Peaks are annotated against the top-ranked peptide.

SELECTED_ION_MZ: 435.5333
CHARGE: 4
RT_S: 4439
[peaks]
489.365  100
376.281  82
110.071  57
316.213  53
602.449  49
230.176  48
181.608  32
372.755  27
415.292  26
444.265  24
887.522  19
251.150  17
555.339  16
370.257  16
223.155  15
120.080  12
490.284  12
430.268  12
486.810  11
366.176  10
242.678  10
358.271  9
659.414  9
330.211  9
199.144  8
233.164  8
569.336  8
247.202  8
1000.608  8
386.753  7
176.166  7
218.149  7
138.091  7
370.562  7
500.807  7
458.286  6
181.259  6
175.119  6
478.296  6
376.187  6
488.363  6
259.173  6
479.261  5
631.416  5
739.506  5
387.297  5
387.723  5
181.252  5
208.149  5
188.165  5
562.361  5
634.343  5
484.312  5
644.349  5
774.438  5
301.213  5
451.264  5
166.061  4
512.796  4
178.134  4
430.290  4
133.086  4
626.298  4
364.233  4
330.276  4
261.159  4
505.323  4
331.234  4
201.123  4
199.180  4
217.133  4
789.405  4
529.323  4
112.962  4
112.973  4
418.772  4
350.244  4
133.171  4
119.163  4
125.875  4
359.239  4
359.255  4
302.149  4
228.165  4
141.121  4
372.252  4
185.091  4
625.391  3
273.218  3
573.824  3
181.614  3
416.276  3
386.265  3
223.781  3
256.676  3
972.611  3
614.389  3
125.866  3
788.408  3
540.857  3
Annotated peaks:
376.281 → y1
489.365 → y2
602.449 → y3
739.506 → y4
370.257 → y4^2+
484.312 → y6^2+
540.857 → y7^2+
614.389 → y8^2+
358.271 → b1
415.292 → b2
208.149 → b2^2+
256.676 → b3^2+
659.414 → b4
330.211 → b4^2+
386.753 → b5^2+
887.522 → b6
444.265 → b6^2+
1000.608 → b7
500.807 → b7^2+
569.336 → b8^2+
359.255 → y1-NH3
199.144 → b2-H2O^2+
330.276 → a1
387.297 → a2
631.416 → a4
972.611 → a7
376.187 → int(FID)
110.071 → imm. H
120.080 → imm. F
Top hit: [+229.1629]-KGPFIDLHLLK[+229.1629] (75%); alternatively K[+229.1629]GPFIDLHLLK[+229.1629] (20%)
Protein: Small ribosomal subunit protein uS19 (rpsS, P0A7U5) | Organism: Escherichia coli

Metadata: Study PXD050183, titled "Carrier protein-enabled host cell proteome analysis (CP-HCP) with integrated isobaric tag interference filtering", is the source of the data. The analysed material came from Escherichia coli. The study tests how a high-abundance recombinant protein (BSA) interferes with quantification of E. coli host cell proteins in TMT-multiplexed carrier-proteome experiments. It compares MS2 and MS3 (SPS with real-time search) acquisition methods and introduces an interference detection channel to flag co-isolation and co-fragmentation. Sample conditions: strain: DH5-alpha; material: cell lysate digest; medium: LB broth. Digest: trypsin. Instrument = Orbitrap Fusion; fragmentation = HCD.